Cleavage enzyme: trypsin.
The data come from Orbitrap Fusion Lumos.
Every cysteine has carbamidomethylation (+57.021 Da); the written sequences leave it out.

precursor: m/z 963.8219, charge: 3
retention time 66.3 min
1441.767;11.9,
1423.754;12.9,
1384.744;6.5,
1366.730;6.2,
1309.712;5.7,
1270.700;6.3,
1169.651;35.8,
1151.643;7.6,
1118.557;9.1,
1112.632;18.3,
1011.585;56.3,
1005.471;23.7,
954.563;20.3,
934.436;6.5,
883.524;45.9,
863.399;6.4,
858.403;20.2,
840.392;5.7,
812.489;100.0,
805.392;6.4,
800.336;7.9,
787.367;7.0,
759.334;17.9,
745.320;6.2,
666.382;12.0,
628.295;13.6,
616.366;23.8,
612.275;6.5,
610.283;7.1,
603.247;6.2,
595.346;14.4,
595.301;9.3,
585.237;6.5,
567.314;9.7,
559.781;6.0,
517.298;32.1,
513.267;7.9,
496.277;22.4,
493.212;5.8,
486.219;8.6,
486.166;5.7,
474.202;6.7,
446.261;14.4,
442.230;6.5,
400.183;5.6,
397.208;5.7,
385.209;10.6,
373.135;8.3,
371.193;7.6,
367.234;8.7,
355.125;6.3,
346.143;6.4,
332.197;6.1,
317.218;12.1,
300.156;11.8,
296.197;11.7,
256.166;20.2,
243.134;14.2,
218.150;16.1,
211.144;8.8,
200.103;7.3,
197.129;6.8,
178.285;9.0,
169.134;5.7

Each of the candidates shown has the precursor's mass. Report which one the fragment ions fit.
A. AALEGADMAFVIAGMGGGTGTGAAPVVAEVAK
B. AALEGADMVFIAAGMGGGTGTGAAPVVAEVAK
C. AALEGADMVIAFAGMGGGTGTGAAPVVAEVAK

AALEGADMVFIAAGMGGGTGTGAAPVVAEVAK, labeled B. Tally of matched b and y ions: 20 for A, 23 for B and 21 for C.

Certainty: secure
Annotation: y8 812.489, y11 1011.585, y9 883.524, y13 1169.651, y5 517.298, y6 616.366, b10 1005.471, int(PVVAE) 496.277, y10 954.563, b9 858.403, b3 256.166, y12 1112.632, b8 759.334, y2 218.150, int(PVVAEV) 595.346, y4 446.261, int(LE) 243.134, b7 628.295, y17-H2O 1423.754, y3 317.218, y17 1441.767, int(LEG) 300.156, int(PVV) 296.197, b4 385.209, b11 1118.557, int(APVV) 367.234, int(EGAD) 373.135, b6 513.267, y13-H2O 1151.643, int(ALEG) 371.193, int(AAG) 200.103, b7-H2O 610.283, int(PV) 197.129, y16 1384.744, b5 442.230, int(DMV) 346.143, y14 1270.700, y16-H2O 1366.730, int(FIA) 332.197, int(DMVF) 493.212, y15-H2O 1309.712, int(PV-CO) 169.134, b9-H2O 840.392